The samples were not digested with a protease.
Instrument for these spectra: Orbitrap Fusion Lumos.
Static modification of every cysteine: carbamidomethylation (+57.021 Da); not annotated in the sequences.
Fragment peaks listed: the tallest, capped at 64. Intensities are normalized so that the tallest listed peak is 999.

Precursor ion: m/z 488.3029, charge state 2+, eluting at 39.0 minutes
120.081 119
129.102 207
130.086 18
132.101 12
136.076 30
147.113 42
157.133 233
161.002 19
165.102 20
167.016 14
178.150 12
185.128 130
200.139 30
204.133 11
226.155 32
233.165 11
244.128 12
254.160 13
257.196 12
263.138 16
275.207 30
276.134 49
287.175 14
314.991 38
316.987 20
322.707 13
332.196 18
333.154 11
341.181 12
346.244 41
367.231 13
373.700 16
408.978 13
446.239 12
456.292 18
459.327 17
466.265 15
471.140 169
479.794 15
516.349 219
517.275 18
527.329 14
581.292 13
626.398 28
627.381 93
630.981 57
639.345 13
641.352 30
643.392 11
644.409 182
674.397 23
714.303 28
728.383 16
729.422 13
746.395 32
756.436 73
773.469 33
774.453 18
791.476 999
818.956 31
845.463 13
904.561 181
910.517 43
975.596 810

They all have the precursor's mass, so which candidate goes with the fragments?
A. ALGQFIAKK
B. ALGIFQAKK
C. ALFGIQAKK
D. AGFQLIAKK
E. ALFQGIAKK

E = ALFQGIAKK.

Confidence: 0.99
Matched peaks:
- 120.081: imm(F)
- 129.102: y1-H2O
- 130.086: y1-NH3
- 147.113: y1
- 157.133: a2
- 185.128: b2
- 200.139: int AK
- 257.196: y2-H2O
- 275.207: y2
- 276.134: int FQ
- 322.707: y6++
- 332.196: b3
- 333.154: int FQG
- 346.244: y3
- 446.239: int LFQG
- 459.327: y4
- 479.794: precursor-NH3++
- 516.349: y5
- 517.275: b5
- 627.381: y6-NH3
- 644.409: y6
- 774.453: y7-NH3
- 791.476: y7
- 904.561: y8
- 975.596: precursor